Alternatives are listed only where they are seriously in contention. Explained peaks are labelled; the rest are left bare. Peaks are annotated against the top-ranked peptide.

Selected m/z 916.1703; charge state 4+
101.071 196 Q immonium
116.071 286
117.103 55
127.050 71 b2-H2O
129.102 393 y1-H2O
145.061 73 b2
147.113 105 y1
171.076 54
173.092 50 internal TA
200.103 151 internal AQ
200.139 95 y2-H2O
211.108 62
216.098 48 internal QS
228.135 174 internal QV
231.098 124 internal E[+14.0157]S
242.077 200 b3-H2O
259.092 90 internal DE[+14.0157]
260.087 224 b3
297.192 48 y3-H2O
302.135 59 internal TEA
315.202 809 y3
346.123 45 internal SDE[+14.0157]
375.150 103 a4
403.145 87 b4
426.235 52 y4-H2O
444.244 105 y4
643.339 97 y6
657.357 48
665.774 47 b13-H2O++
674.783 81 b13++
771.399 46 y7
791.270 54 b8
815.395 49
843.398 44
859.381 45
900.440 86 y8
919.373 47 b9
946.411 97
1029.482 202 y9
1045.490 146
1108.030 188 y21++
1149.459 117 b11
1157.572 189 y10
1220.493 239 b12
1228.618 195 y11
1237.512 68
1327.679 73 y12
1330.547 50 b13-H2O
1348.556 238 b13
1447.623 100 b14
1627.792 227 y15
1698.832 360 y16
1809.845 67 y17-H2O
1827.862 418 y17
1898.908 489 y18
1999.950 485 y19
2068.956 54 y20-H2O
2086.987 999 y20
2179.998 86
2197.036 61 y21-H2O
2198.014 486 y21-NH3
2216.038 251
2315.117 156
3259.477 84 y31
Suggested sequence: GSDE[+14.0157]SDDAKTEAQVQSTAEAGQDVAKEEQAQEPAK - 0.85; or none of these - 0.15
Modifications: methylation on E4
Precursor mass error: +0.3 ppm
Intensity explained: 86%
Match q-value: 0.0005
Protein: Dihydrolipoyllysine-residue acetyltransferase component of pyruvate dehydrogenase complex (pdhC, P21883)
Order not shown by the fragments: G1-S2, S5-A8, T10-E11, G21-D23, A30-Q31, P33-A34

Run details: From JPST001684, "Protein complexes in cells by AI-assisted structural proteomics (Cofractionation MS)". Organism(s): Bacillus subtilis subsp. subtilis str. 168. Conditions of this sample: strain: 168. Proteolysis: trypsin. Mass spectrometer used: Q Exactive.